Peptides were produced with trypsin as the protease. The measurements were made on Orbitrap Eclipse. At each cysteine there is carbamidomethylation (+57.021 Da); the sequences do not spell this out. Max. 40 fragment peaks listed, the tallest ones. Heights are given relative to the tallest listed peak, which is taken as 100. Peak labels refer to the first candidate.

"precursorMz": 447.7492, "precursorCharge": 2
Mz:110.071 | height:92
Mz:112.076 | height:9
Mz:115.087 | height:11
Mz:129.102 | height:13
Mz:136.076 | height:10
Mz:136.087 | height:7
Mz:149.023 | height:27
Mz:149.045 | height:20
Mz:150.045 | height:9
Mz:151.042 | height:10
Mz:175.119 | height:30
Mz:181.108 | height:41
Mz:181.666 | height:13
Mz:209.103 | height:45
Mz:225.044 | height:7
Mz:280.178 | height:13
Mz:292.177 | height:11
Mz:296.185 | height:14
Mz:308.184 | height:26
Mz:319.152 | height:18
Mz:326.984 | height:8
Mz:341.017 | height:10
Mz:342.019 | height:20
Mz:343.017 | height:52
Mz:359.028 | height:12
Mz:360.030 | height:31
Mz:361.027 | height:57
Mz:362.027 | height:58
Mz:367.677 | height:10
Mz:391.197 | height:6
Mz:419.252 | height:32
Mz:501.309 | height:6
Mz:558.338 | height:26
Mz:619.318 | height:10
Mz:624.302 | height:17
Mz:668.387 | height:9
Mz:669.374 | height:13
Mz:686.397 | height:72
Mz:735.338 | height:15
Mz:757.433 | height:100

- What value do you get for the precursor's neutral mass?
  Multiplying (m/z − 1.00728) by 2 gives a neutral mass of 893.484 Da.

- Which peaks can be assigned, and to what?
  {"175.12": "y1 +R", "501.31": "y4 +LNV", "558.34": "y5 +G", "686.40": "y6 +Q", "757.43": "y7 +A", "209.10": "b2 +HA", "669.37": "y6-NH3", "319.15": "b3-H2O", "181.11": "a2", "110.07": "imm. H"}

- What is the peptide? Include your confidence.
  HAQGLNVR
Match confidence: 99%

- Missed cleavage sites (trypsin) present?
  None.

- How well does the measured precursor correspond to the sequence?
  We calculate m/z 447.7489, so the error is +0.8 ppm.

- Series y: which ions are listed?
  y1, y4, y5, y6 and y7.

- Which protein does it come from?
  Conserved protein (Rv0791c, I6X9T8), residues 226 to 233.